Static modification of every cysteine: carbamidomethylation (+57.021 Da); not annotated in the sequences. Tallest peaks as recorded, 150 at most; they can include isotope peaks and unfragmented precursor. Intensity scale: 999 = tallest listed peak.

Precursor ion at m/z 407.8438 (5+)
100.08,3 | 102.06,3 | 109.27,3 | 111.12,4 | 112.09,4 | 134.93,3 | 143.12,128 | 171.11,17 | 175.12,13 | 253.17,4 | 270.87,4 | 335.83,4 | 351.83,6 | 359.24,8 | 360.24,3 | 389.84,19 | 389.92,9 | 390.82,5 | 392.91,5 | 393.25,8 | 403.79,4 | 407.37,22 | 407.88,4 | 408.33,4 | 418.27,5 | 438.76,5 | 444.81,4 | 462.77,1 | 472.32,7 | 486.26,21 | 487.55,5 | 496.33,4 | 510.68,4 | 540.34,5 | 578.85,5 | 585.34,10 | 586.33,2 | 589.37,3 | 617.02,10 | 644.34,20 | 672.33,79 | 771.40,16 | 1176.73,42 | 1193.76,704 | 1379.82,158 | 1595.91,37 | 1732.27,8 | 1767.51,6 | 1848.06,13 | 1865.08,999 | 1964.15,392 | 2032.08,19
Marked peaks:
m/z 102.06: immonium E
m/z 112.09: immonium R-NH3
m/z 143.12: a2
m/z 171.11: b2
m/z 175.12: y1
m/z 359.24: y3
m/z 360.24: y3 13C
m/z 472.32: y4
m/z 486.26: int(LRTD)
m/z 540.34: y10-NH3²⁺
m/z 1176.73: y11-NH3
m/z 1193.76: y11
m/z 1379.82: y13
m/z 1595.91: y15
m/z 1848.06: y17-NH3
m/z 1865.08: y17
m/z 1964.15: y18
Likeliest peptide: AVLRTDGEPRARLGALLAR (confidence 0.90)
Modified residues: none | Mass error: +0.8 ppm | Share of listed intensity explained: 89% | Bonds covered: 8 of 18 | Order not shown by the fragments: L3-R4, T5-D6, G7-E8, P9-A15, L17-A18

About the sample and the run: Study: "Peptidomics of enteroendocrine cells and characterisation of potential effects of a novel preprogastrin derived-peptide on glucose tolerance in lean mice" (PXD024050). Origin (species): Mus musculus. Sample preparation did not include digestion with a protease. Measurements were performed with Q Exactive as the instrument.